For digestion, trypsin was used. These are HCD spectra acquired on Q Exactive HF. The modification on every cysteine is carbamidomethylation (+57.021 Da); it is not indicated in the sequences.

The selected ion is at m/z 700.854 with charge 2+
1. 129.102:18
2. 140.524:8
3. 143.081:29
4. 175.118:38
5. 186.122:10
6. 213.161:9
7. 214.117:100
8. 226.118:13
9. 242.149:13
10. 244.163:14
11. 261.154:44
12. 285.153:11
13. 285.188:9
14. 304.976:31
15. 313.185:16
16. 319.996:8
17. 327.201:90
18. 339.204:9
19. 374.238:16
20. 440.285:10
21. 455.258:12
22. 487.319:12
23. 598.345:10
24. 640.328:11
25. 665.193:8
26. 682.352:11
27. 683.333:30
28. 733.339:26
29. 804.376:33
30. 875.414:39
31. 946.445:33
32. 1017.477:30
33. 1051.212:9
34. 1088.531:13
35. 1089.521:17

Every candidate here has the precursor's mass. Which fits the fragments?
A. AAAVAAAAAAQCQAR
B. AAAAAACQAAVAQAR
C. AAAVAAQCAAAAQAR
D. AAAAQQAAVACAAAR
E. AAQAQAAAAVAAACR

Select A (AAAVAAAAAAQCQAR). b and y ions that find a matching peak: 11 for A, 4 for B, 8 for C, 4 for D and 2 for E.

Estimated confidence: 99%
What each peak is: b3 at 214.117, y8 at 875.414, y1 at 175.118, y7 at 804.376, y9 at 946.445, y10 at 1017.477, b2 at 143.081, y6 at 733.339, b4 at 313.185, y11 at 1088.531, int(AAV) at 242.149, b6 at 455.258, int(AAAA) at 285.153, a3 at 186.122, a4 at 285.188